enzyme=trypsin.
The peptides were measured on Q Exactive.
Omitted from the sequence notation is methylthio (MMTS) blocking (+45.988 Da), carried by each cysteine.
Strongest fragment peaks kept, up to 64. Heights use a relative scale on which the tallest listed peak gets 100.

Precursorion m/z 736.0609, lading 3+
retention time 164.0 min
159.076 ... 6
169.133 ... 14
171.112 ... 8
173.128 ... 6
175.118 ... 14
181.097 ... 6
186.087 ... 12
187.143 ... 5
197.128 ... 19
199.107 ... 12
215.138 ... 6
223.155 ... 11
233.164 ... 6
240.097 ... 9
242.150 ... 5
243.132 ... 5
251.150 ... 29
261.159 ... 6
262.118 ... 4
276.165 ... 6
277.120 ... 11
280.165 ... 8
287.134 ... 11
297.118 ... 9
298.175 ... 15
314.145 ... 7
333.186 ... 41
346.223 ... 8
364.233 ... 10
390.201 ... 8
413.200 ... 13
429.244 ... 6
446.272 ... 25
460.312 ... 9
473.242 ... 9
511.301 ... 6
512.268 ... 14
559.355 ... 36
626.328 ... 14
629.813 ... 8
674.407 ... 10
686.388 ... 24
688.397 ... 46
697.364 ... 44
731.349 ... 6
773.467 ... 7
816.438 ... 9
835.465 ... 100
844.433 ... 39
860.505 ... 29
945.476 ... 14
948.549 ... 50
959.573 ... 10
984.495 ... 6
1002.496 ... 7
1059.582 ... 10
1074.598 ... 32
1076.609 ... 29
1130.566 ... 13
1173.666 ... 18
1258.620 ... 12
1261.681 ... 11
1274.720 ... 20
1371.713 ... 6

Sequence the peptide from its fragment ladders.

The neutral mass calculated from the precursor m/z 736.0609 and charge 3+ is 2205.161 Da.

y series read C-terminus first; origin at water plus a proton (19.018):
y1 175.118: +156.100 = R
y2 276.165: +101.047 = T
y3 333.186: +57.021 = G
y4 446.272: +113.086 = L/I
y5 559.355: +113.083 = L/I
y6 688.397: +129.042 = E
y7 835.465: +147.068 = F
y8 948.549: +113.084 = L/I
y9 1076.609: +128.060 = Q
y11 1261.681: +185.072 = perhaps A + N, or G + Q (order unknown)
Last y ion to MH+: 944.49 = an unassigned stretch

With a proton (1.007) as the starting point, the b ladder from the N-terminus reads:
b2 251.150: +250.143 = perhaps H + L/I (order unknown)
b3 364.233: +113.083 = L/I
b4 511.301: +147.068 = F
b5 626.328: +115.027 = D
b6 697.364: +71.036 = A
b7 844.433: +147.069 = F
b8 945.476: +101.043 = T
b9 1002.496: +57.020 = G
b10 1130.566: +128.070 = Q
b11 1258.620: +128.054 = Q
b12 1371.713: +113.093 = L/I

The steps fix [250.143 Da]LFDAFTGQQLFELLGTR, where a mass stands for residues that they leave open. Leu and Ile weigh the same, so both are written L.

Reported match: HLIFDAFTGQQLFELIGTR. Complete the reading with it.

250.143 = HL (calculated 250.143)
The whole peptide comes to 2205.158 Da, against 2205.161 measured.

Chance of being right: 99%
Peak identities: 835.465 is y7 | 948.549 is y8 | 688.397 is y6 | 697.364 is b6 | 333.186 is y3 | 844.433 is b7 | 559.355 is y5 | 251.150 is b2 | 1076.609 is y9 | 446.272 is y4 | 945.476 is b8 | 626.328 is b5 | 175.118 is y1 | 1130.566 is b10 | 186.087 is internal GQ | 1258.620 is b11 | 1261.681 is y11 | 287.134 is internal TGQ | 277.120 is internal FE | 223.155 is a2 | 1059.582 is y9-NH3 | 364.233 is b3 | 473.242 is b8++ | 816.438 is a7 | 171.112 is internal IG | 346.223 is b3-H2O | 390.201 is internal LFE | 629.813 is b11++ | 1002.496 is b9 | 314.145 is internal GQQ | 159.076 is internal TG | 233.164 is internal IF-CO | 215.138 is internal EL-CO | 984.495 is b9-H2O | 1371.713 is b12 | 511.301 is b4 | 429.244 is y4-NH3 | 261.159 is internal IF | 276.165 is y2 | 243.132 is internal EL | 242.150 is internal QL